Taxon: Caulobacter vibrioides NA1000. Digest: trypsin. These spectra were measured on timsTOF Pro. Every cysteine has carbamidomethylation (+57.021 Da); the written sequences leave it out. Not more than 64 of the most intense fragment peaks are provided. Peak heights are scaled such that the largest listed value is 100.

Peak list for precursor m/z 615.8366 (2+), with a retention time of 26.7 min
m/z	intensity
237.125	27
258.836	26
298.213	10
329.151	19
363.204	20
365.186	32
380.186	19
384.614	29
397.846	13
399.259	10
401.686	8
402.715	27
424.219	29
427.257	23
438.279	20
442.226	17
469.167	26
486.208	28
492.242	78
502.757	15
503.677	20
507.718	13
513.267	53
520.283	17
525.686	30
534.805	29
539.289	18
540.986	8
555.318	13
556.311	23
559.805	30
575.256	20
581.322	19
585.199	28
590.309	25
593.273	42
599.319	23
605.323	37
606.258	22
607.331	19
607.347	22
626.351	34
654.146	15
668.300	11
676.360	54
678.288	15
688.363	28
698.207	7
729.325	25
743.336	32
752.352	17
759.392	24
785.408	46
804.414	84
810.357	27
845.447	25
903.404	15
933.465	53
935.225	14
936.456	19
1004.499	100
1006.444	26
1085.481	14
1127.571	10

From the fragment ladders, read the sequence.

A neutral mass of 1229.659 Da follows from the precursor at m/z 615.8366 with charge 2+.

Beginning at water plus a proton (19.018), read the y ions from the C-terminus:
y(n) 363.204: +344.186 = an unread stretch
y(n) 492.242: +129.038 = E
y(n) 605.323: +113.081 = L/I
y(n) 676.360: +71.037 = A
y(n) 804.414: +128.054 = Q
y(n) 933.465: +129.051 = E
y(n) 1004.499: +71.034 = A
Difference between MH+ and the last y ion: 226.17 = a gap consistent with L/I + L/I

The b series goes from the N-terminus, and its starting value is a proton (1.007):
b(n) 298.213: +297.206 = an unread stretch
b(n) 427.257: +129.044 = E
b(n) 555.318: +128.061 = Q
b(n) 626.351: +71.033 = A

Reading, N- to C-terminus: [gap 226.17]AEQALE[gap 344.186] (unresolved stretches are given as masses). Any L could be I.

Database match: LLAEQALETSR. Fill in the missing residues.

226.17 = LL (calculated 226.168)
344.186 = TSR (calculated 344.181)
Calculated mass 1229.662 Da; observed 1229.659 Da.

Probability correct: 99%
Fragment assignments: 363.20 y3, 492.24 y4, 605.32 y5, 676.36 y6, 804.41 y7, 402.72 y7++, 933.47 y8, 1004.50 y9, 502.76 y9++, 298.21 b3, 427.26 b4, 555.32 b5, 626.35 b6, 399.26 a4, 607.33 parent-NH3++